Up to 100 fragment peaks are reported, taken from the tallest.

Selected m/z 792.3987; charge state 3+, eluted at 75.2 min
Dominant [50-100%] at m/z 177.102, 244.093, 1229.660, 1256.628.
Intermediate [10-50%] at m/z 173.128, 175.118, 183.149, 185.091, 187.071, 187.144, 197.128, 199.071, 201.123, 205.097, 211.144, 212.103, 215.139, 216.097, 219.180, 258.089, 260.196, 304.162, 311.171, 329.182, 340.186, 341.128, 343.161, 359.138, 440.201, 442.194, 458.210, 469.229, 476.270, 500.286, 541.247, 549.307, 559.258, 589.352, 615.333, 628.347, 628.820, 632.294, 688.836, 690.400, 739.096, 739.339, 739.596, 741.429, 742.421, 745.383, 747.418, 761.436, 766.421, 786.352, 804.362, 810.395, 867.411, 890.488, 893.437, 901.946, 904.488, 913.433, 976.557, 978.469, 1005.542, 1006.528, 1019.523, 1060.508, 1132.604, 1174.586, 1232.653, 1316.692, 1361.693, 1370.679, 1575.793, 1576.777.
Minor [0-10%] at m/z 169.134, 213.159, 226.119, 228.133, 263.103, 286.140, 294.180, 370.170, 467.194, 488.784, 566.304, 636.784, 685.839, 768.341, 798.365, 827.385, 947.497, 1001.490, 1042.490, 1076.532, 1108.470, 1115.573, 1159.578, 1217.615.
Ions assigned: y2 +LK (260.196); y4 +SE (476.270); y5 +L (589.352); y6 +T (690.400); y7 +A (761.436); y8 +E (890.488); y9 +E (1019.523); y10 +L (1132.604); y11 +P (1229.660); y11(2+) (615.333); y12 +S (1316.692); y15 +TSA (1575.793); b2 +(cam)-GE (244.093); b3 +V (343.161); y10-NH3 (1115.573); a2 (216.097); internal PLE (340.186); internal PC(cam)T-H2O (341.128); internal PC(cam)T (359.138); internal PLEE (469.229)
Possible peptides:
- (cam)-GEVPC(cam)TVTSASPLEEATLSELK [75%]
Observed mass: 2374.174 Da

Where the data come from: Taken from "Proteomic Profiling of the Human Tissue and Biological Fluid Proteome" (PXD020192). Sample from Homo sapiens. Sample conditions: material: frontal cortex; clinical group: normal. Protease: trypsin. Fragmentation: HCD; instrument: Q Exactive HF.